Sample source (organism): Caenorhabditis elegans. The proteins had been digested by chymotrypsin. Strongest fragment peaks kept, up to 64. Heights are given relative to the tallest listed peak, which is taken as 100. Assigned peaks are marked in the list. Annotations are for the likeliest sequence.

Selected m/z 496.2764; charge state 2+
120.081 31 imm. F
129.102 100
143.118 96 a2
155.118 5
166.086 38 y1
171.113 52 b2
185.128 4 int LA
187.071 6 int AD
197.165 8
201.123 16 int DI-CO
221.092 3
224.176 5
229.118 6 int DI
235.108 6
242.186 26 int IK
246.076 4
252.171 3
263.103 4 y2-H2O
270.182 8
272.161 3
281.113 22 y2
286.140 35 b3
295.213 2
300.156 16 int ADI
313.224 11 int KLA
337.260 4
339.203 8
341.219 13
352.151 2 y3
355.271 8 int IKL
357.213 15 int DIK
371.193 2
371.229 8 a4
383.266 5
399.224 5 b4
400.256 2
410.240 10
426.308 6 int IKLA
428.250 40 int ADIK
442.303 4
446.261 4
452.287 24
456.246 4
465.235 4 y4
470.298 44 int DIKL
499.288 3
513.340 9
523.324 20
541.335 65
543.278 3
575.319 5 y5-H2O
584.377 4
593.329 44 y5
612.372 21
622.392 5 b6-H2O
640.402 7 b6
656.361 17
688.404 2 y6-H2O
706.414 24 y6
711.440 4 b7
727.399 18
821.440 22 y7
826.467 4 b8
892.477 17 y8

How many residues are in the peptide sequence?
9 residues long.

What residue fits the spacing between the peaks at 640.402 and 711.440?
The spacing comes out at 71.038. That corresponds to alanine (A), residue mass 71.037.

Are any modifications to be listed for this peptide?
None to report.

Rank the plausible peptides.
VADIKLADF - confident

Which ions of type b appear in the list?
b2, b3, b4, b6, b7 and b8.